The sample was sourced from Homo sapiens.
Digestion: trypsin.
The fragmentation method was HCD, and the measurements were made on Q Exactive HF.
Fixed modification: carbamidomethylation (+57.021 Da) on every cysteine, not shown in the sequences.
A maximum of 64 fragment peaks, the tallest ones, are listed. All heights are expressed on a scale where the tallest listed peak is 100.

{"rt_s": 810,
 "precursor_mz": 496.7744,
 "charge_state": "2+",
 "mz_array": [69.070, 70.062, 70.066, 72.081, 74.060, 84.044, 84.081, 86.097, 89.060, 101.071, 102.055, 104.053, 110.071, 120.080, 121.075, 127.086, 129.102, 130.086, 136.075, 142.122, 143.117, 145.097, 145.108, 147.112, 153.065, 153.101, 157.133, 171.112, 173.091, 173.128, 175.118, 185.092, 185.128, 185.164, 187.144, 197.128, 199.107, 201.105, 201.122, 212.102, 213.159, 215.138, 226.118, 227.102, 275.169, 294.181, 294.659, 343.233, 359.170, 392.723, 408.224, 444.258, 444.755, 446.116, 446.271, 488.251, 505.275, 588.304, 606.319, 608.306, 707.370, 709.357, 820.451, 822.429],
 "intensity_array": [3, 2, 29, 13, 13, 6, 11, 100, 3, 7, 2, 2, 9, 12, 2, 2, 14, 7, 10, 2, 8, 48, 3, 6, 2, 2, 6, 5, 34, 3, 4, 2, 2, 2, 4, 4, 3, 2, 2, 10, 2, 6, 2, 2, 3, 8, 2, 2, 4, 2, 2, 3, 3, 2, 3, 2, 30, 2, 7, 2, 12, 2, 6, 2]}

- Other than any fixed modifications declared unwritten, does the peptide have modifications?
  Modifications to report: none.

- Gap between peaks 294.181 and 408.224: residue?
  The distance between the peaks is 114.043, which fits the residue mass of asparagine (N), 114.043.

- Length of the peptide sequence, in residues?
  Length: 9 residues.

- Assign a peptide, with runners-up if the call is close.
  {"TAITTPNFK": "99%"}

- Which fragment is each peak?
  Imm-P at 70.066 | a1 at 74.060 | Imm-K-NH3 at 84.081 | Imm-L/I at 86.097 | Imm-F at 120.080 | y1-H2O at 129.102 | y1-NH3 at 130.086 | a2 at 145.097 | y1 at 147.112 | internal-AI-CO at 157.133 | internal-TP-CO at 171.112 | b2 at 173.091 | internal-AI at 185.128 | internal-IT-CO at 187.144 | internal-IT-H2O at 197.128 | internal-TP at 199.107 | internal-PN at 212.102 | internal-IT at 215.138 | y2 at 294.181 | y5-H2O(2+) at 294.659 | internal-PNF at 359.170 | y3 at 408.224 | y4-NH3 at 488.251 | y4 at 505.275 | y5-H2O at 588.304 | y5 at 606.319 | y6 at 707.370 | y7 at 820.451

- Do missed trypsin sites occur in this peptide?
  Missed sites: 0.